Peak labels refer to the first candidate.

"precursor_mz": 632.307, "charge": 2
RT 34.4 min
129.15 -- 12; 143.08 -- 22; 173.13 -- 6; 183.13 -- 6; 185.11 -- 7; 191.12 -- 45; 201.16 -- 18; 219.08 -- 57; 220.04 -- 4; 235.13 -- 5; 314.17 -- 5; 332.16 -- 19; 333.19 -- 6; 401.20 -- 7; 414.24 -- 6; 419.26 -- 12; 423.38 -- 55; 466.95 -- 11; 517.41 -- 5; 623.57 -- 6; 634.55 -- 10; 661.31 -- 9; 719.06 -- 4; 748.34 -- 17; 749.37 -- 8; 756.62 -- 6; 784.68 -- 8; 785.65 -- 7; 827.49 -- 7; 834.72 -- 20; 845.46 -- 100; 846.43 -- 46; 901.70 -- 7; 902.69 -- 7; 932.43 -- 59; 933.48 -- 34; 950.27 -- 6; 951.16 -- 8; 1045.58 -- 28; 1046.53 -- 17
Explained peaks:
- y4, 414.24
- y5, 517.41
- y7, 661.31
- y8, 748.34
- y9, 845.46
- y9 2+, 423.38
- y10, 932.43
- y10 2+, 466.95
- y11, 1045.58
- b2, 219.08
- b3, 332.16
- b4, 419.26
- y1-H2O, 129.15
- y9-H2O, 827.49
- b2-H2O, 201.16
- b3-H2O, 314.17
- b4-H2O, 401.20
- a2, 191.12
- y8 M+1, 749.37
- y9 M+1, 846.43
- y10 M+1, 933.48
- y11 M+1, 1046.53
Top hit: SMLSPSGSCGPIK - 99%
Mods: none
Molecular formula: C52H90N14O18S2
Theoretical neutral mass: 1262.5999 Da
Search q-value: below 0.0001
Protein match: General transcription factor II-I (Gtf2i, Q9ESZ8)
Residues: 207-219

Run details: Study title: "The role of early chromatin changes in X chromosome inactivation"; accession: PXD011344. The sample under study is from Mus musculus. Conditions of this sample: strain: TX1072 female embryonic stem cell line or derived clone; material: embryonic stem cell nuclear extract; extract: anti-FLAG immunoprecipitation, on-bead digest. The digest was prepared with trypsin. Setup: Orbitrap Fusion, HCD. The fragment scans are low resolution (about ±0.5 m/z).